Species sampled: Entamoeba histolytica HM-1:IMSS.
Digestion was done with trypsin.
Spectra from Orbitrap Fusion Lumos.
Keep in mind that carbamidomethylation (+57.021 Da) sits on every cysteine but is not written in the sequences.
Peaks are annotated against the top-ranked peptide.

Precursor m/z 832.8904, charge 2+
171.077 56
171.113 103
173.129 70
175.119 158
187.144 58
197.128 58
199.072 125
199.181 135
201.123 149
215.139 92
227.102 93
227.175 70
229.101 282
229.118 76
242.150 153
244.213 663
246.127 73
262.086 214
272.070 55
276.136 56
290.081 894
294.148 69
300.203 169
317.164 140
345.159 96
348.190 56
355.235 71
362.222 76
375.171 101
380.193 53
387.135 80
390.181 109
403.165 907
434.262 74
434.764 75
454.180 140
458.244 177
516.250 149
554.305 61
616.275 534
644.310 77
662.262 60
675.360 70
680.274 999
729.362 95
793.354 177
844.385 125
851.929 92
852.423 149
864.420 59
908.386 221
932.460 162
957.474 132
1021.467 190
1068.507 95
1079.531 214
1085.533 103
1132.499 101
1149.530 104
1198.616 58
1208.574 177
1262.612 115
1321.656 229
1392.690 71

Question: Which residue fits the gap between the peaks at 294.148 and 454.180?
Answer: The gap equals 160.032 and corresponds to cysteine (C) with carbamidomethylation, which has a residue mass of 160.031.

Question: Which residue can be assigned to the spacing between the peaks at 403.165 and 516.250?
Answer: The separation is 113.085, consistent with leucine or isoleucine (L/I) at residue mass 113.084.

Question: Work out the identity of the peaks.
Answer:
294.148,y2
454.180,y3
680.274,y5
793.354,y6
908.386,y7
1021.467,y8
1149.530,y9
1262.612,y10
290.081,b2
403.165,b3
516.250,b4
644.310,b5
276.136,y2-H2O
390.181,y3-CH4SO
616.275,y5-CH4SO
662.262,y5-H2O
729.362,y6-CH4SO
844.385,y7-CH4SO
957.474,y8-CH4SO
1085.533,y9-CH4SO
1132.499,y9-NH3
1198.616,y10-CH4SO
272.070,b2-H2O
262.086,a2
375.171,a3
199.181,internal LL-CO
201.123,internal LD-CO
227.102,internal PE
227.175,internal LL
229.118,internal LD
242.150,internal LQ
355.235,internal LLQ
387.135,internal PEC

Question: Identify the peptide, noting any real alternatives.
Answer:
1. CELLQLDIPECM(ox)K (prob. 99%)

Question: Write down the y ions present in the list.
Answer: y2, y3, y5, y6, y7, y8, y9 and y10.

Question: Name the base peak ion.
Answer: m/z 680.274 represents y5, namely the last 5 residues (PECMK), charge 1+.